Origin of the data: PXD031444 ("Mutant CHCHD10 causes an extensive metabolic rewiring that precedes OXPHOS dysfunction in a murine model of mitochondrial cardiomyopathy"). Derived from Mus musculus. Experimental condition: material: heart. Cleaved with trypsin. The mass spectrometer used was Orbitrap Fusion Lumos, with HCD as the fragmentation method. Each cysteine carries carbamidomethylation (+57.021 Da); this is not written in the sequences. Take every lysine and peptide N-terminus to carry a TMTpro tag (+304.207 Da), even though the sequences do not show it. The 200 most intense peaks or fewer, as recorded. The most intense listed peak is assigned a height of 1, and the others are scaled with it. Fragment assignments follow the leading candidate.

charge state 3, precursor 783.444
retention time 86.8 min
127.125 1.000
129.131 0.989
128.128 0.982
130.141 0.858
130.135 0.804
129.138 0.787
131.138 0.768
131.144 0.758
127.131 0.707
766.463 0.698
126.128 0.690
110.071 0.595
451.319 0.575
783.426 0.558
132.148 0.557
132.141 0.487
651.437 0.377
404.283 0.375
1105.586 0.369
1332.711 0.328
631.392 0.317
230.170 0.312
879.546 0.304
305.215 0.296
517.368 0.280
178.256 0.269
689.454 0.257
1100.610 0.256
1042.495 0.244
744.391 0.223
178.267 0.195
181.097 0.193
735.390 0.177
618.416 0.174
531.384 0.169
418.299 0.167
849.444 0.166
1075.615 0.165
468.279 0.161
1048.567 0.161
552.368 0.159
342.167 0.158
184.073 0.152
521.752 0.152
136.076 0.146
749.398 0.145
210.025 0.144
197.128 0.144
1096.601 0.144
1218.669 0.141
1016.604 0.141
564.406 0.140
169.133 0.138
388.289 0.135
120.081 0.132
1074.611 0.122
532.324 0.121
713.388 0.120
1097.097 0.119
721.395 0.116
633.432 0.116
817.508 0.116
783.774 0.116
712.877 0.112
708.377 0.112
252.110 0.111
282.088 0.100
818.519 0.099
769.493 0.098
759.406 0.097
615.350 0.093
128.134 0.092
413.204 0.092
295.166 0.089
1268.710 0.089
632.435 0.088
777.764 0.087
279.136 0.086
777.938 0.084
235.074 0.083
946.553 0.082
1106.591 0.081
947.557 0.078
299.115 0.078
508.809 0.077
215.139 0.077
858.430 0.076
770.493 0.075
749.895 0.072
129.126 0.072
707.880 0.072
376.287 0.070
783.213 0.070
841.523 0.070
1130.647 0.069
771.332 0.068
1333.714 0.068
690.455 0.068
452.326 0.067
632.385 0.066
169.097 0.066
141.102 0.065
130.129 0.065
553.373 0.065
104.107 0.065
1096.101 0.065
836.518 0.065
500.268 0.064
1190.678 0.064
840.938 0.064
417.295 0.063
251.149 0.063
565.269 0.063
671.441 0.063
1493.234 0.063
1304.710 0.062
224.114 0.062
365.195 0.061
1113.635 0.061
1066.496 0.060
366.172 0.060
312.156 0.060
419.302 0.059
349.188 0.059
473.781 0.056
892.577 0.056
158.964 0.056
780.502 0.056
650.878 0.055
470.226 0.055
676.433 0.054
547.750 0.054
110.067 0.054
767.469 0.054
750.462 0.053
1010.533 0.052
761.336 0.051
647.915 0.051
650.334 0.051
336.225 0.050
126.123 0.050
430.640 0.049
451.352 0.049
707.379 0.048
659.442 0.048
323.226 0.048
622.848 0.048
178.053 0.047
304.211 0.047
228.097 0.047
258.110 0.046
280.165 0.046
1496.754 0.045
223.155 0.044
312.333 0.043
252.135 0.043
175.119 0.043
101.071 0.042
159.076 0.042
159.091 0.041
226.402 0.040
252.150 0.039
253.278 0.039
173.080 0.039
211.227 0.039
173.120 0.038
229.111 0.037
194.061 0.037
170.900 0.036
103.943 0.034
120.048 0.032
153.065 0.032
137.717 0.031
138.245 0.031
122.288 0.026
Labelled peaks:
- imm. H, 110.071
- imm. F, 120.081
- reporter ion, 126.123
- reporter ion, 126.128
- reporter ion, 127.125
- reporter ion, 127.131
- reporter ion, 128.128
- reporter ion, 128.134
- reporter ion, 129.126
- reporter ion, 129.131
- reporter ion, 129.138
- reporter ion, 130.129
- reporter ion, 130.135
- reporter ion, 130.141
- reporter ion, 131.138
- reporter ion, 131.144
- reporter ion, 132.141
- reporter ion, 132.148
- int(IT-H2O), 197.128
- int(IT), 215.139
- int(HL-CO), 223.155
- int(NH-CO), 224.114
- int(HL), 251.149
- int(NH), 252.110
- tag ion, 305.215
- int(LNH), 365.195
- a1+, 376.287
- b1+, 404.283
- y1+, 451.319
- y1+ iso1, 452.326
- y6++, 508.809
- b2+, 517.368
- y2+, 564.406
- b3+, 618.416
- y3-H2O+, 633.432
- y9++, 650.878
- y3+, 651.437
- b4-H2O+, 671.441
- b4+, 689.454
- b4+ iso1, 690.455
- b11++, 735.390
- y4+, 766.463
- y4+ iso1, 767.469
- precursor-NH3+++, 777.764
- b5+, 836.518
- b13-NH3++, 840.938
- b13++, 849.444
- y5+, 879.546
- y6+, 1016.604
- b7+, 1048.567
- b8+, 1105.586
- b8+ iso1, 1106.591
- y7+, 1130.647
- a9+, 1190.678
- b9+, 1218.669
- a10+, 1304.710
- b10+, 1332.711
- b10+ iso1, 1333.714
Match: VITAFN(-nh3)DGLNHLDSLK
Match confidence: 75%
Alternatives: none close
Precursor neutral mass: 2347.310 Da